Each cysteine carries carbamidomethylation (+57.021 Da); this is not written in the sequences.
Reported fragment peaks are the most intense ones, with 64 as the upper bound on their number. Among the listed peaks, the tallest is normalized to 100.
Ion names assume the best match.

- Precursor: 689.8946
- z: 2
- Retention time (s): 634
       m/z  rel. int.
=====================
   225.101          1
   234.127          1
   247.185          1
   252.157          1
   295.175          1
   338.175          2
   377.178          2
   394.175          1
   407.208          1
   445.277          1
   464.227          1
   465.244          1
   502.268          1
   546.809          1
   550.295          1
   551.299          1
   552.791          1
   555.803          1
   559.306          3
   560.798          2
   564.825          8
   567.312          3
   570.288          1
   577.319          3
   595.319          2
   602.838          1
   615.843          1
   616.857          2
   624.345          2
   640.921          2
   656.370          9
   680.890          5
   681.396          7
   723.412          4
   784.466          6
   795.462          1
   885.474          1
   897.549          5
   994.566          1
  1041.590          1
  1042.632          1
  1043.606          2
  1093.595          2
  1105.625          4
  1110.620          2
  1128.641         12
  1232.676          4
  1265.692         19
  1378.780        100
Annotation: 445.277 -> y4+, 464.227 -> b5-H2O+, 564.825 -> y11++, 567.312 -> b11++, 595.319 -> b6+, 624.345 -> y12-H2O++, 656.370 -> y6+, 680.890 -> p-H2O++, 681.396 -> p-H2O++ M+1, 723.412 -> b7+, 784.466 -> y7+, 897.549 -> y8+, 1110.620 -> y11-H2O+, 1128.641 -> y11+, 1232.676 -> b12+, 1265.692 -> y12+, 1378.780 -> p+
Assignment: IHSGSIKPNQAVK
Certainty: 0.99
PTMs: none | Elemental formula: C60H103N19O18 | Theoretical neutral mass: 1377.7728 Da | Bonds covered: 8 of 12 | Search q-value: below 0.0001 | Source protein: Large ribosomal subunit assembly factor BipA (bipA, Q578Z6) | Residues: 224-236 | Species: Brucella abortus | Stretches of unproven order: S3-S5, P8-N9, Q10-A11

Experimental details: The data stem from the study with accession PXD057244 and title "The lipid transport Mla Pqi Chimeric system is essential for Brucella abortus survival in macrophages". Species of origin: Brucella abortus. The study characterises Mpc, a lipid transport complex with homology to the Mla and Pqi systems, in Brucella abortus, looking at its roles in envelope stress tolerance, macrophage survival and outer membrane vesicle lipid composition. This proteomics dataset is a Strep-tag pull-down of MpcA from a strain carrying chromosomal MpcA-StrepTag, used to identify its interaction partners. Experimental condition: material: cell lysate; extract: Strep-tag affinity pull-down of MpcA (MagStrep XT beads). Protein digestion was performed with trypsin. Run on timsTOF Pro.